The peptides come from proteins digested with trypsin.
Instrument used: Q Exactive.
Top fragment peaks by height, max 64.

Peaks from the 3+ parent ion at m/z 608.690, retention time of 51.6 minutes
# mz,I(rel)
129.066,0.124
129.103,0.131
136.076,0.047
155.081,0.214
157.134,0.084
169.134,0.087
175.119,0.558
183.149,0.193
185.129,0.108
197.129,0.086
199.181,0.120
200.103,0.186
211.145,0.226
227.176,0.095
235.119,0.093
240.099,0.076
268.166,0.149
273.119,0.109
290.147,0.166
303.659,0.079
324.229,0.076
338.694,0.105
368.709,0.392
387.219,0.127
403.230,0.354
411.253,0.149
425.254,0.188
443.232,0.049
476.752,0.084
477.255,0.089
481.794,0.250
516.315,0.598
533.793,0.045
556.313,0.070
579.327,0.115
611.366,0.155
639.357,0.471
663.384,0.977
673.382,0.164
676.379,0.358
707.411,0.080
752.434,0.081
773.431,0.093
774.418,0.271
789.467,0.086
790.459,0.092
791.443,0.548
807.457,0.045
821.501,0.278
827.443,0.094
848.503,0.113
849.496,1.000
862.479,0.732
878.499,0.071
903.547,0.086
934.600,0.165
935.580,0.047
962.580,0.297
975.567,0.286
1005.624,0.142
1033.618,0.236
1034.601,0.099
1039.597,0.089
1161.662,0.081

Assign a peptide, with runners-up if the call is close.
{"GATGRPVPLLAQFLIDR": "99%"}

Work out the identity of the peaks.
175.119: y(1), 290.147: y(2), 403.230: y(3), 516.315: y(4), 663.384: y(5), 791.443: y(6), 862.479: y(7), 975.567: y(8), 848.503: y(15) 2+, 129.066: b(2), 443.232: b(5), 639.357: b(7), 368.709: b(8) 2+, 849.496: b(9), 425.254: b(9) 2+, 962.580: b(10), 481.794: b(10) 2+, 1033.618: b(11), 273.119: y(2)-NH3, 773.431: y(6)-H2O, 774.418: y(6)-NH3, 387.219: y(6)-H2O 2+, 789.467: y(14)-NH3 2+, 611.366: a(7), 821.501: a(9), 1005.624: a(11), 157.134: int LA-CO, 169.134: int PV-CO, 183.149: int PL-CO, 185.129: int LA, 197.129: int PV, 199.181: int LL-CO, 200.103: int AQ, 211.145: int PL, 227.176: int LL, 324.229: int PLL

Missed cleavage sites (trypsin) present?
Count: 0.

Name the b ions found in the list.
b2, b5, b7, b8, b9, b10 and b11.

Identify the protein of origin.
Probable cytosol aminopeptidase (pepA, A0ABN5CRH2, Burkholderia cepacia), residues 484 to 500; it is shared, with other genes numbering 1.